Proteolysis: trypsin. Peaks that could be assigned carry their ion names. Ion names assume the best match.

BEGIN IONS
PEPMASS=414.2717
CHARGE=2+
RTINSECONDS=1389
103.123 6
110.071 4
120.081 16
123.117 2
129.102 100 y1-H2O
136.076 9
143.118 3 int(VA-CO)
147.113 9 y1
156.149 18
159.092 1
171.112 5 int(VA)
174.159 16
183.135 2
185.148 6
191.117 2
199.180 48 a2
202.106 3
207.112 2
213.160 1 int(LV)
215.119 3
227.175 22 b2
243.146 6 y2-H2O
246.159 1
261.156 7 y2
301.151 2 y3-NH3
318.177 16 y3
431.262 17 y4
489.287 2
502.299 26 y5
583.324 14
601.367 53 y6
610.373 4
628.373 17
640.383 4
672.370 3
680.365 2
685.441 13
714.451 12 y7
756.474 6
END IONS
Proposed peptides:
  LLVALGNK (very strong)
Chemical formula: C38H70N10O10
Theoretical neutral mass: 826.5276 Da
Precursor error: +1.5 ppm
Share of listed intensity explained: 67%
Bond coverage: 7 of 7
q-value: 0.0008
Observed mass: 826.529 Da
Order not shown by the fragments: none